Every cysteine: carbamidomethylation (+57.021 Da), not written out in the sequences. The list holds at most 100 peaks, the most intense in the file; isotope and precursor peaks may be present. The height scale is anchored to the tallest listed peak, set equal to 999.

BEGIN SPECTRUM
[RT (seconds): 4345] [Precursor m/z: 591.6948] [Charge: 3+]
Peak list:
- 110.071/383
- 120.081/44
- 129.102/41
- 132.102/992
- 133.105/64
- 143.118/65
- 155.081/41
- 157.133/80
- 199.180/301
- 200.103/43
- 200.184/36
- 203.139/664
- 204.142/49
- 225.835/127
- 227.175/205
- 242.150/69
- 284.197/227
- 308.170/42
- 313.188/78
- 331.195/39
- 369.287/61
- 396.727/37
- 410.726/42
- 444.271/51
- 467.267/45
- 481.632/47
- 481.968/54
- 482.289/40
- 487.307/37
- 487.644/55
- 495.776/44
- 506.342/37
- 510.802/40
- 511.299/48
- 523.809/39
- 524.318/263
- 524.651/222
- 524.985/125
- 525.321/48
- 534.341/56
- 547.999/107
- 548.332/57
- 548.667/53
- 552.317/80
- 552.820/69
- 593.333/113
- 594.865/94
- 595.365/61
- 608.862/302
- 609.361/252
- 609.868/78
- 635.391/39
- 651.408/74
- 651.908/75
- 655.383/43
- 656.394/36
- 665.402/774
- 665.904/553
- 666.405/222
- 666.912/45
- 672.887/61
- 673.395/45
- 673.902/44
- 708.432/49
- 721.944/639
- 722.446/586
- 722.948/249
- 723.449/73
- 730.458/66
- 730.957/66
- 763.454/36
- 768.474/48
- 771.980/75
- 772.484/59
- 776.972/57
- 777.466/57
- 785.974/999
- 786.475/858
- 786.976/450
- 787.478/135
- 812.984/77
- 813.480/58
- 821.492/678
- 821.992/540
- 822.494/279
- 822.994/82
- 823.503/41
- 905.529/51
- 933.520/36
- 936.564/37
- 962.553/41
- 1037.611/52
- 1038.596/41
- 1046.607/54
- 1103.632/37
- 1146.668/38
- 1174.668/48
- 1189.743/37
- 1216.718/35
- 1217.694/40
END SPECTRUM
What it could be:
  LLGIHTQTRPVIIQAL (99%)
Elemental formula: C81H141N23O21
Theoretical neutral mass: 1772.0672 Da
Error: -2.6 ppm
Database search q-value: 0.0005
Protein: SWI/SNF-related matrix-associated actin-dependent regulator of chromatin subfamily D member 1 (SMARCD1, Q96GM5)
Organism: Homo sapiens
Termini: one end was not made by the enzyme
Stretches of unproven order: I4-H5, T8-R9, P10-V11
Ions assigned: immonium H 110.071; y(1) 132.102; y(1) iso1 133.105; a(2) 199.180; int(QA) 200.103; a(2) iso1 200.184; y(2) 203.139; y(2) iso1 204.142; b(2) 227.175; int(IQ) 242.150; b(3) 284.197; int(GIH) 308.170; y(3)-H2O 313.188; y(3) 331.195; a(5) 506.342; b(9)++ 510.802; b(9)++ iso1 511.299; b(5) 534.341; b(11)++ 608.862; b(11)++ iso1 609.361; b(11)++ iso2 609.868; b(6) 635.391; b(12)-H2O++ 656.394; b(12)++ 665.402; b(12)++ iso1 665.904; b(12)++ iso2 666.405; b(12)++ iso3 666.912; b(13)++ 721.944; b(13)++ iso1 722.446; b(13)++ iso2 722.948; b(13)++ iso3 723.449; b(7) 763.454; b(14)-H2O++ 776.972; b(14)++ 785.974; b(14)++ iso1 786.475; b(14)++ iso2 786.976; b(14)++ iso3 787.478; b(15)-NH3++ 812.984; b(15)-NH3++ iso1 813.480; b(15)++ 821.492; b(15)++ iso1 821.992; b(15)++ iso2 822.494; b(15)++ iso3 822.994; b(11) 1216.718

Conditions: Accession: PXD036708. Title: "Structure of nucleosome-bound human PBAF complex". The biological source of the sample is Homo sapiens. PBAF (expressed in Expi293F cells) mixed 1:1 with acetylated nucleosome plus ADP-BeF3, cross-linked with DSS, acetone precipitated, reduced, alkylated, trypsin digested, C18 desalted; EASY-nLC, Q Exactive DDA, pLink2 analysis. Recorded for this sample: strain: Expi293F; material: purified recombinant PBAF complex bound to acetylated nucleosome; treatment: DSS cross-linking with ADP-BeF3. The digesting enzyme was trypsin. Precursors were fragmented using HCD; instrument: Q Exactive.